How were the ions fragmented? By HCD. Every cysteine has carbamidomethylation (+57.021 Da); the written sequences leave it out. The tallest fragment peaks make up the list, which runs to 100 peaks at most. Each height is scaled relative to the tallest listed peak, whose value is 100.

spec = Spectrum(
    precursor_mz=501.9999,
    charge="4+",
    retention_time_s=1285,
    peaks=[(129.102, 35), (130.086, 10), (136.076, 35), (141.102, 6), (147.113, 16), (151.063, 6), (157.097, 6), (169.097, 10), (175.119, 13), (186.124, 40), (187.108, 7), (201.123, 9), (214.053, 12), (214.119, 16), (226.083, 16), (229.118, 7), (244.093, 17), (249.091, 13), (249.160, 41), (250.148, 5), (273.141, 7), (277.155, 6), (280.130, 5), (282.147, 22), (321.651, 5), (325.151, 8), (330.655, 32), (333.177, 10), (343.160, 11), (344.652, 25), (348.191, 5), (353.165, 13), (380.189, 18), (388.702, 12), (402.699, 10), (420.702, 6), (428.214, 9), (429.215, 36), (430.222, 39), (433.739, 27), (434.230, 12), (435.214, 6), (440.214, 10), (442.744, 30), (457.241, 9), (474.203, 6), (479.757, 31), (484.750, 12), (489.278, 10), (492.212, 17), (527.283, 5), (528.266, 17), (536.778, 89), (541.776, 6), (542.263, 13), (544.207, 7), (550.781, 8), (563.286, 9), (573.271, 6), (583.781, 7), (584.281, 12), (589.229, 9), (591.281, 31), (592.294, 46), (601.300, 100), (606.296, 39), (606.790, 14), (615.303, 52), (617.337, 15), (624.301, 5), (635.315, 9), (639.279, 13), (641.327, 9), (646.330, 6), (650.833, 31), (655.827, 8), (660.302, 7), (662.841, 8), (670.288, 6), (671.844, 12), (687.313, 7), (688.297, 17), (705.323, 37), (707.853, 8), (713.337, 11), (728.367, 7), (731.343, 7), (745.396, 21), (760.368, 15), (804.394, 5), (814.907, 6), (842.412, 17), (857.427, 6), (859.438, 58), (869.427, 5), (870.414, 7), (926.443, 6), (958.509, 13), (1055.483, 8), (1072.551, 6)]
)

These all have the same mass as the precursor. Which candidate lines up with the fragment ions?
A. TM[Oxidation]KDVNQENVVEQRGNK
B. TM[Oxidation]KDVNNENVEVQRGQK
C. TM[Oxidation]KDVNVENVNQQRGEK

C

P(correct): 0.99
Fragment matches: 129.10 y1-H2O; 130.09 y1-NH3; 147.11 y1; 186.12 internal VN-CO; 201.12 internal VE-CO; 214.12 internal VN; 226.08 internal EN-H2O; 229.12 internal VE; 244.09 internal EN; 249.09 b2; 325.15 internal NVE-H2O; 333.18 y3; 343.16 internal NVE; 344.65 b6-NH3++; 353.17 b6++; 402.70 b7++; 428.21 b4-CH4SO; 430.22 y7++; 434.23 y11+++; 457.24 internal KDVN; 474.20 b4-H2O; 479.76 y8++; 489.28 y4; 492.21 b4; 527.28 b5-CH4SO; 528.27 y9-NH3++; 536.78 y9++; 563.29 a5; 573.27 b5-H2O; 591.28 b5; 592.29 y10-H2O++; 601.30 y10++; 617.34 y5; 635.32 y16+++; 641.33 b6-CH4SO; 650.83 y11++; 687.31 b6-H2O; 688.30 b6-NH3; 705.32 b6; 707.85 y12++; 728.37 y6-NH3; 745.40 y6; 804.39 b7; 814.91 y14++; 842.41 y7-NH3; 859.44 y7; 958.51 y8; 1072.55 y9